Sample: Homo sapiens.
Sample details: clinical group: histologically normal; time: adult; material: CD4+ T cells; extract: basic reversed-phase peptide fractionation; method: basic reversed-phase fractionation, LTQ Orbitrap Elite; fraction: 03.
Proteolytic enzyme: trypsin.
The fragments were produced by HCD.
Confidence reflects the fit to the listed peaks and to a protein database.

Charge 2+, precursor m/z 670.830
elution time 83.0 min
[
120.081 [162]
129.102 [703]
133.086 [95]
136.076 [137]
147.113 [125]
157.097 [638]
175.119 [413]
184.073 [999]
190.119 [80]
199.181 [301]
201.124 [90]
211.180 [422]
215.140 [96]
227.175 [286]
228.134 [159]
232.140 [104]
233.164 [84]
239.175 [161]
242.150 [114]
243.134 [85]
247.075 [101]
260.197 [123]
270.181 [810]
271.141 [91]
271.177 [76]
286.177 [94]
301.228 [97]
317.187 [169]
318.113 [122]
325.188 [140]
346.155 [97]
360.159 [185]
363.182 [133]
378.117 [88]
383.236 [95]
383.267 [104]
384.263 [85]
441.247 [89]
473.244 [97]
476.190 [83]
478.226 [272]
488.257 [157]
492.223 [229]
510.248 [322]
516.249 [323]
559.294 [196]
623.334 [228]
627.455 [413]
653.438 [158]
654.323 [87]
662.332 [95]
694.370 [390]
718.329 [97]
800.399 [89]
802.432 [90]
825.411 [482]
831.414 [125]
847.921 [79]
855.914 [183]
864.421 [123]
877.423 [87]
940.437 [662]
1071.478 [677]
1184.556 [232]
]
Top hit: (+43.01)-LLMDMALFMGR
Posterior probability: 0.99
Modified residues: carbamylation on the N-terminus | Bond coverage: 10 of 10 | Order not shown by the fragments: none
Ion assignments:
* 270.181 = b2
* 129.102 = a1
* 1071.478 = y9
* 940.437 = y8
* 157.097 = b1
* 825.411 = y7
* 175.119 = y1
* 694.370 = y6
* 516.249 = b4
* 510.248 = y4
* 1184.556 = y10
* 623.334 = y5
* 360.159 = LMD internal
* 120.081 = Imm-F
* 488.257 = a4
* 363.182 = y3
* 831.414 = b7
* 318.113 = DMA internal
* 232.140 = y2
* 247.075 = MD internal
* 346.155 = y3-NH3
* 718.329 = b6
* 378.117 = MDM internal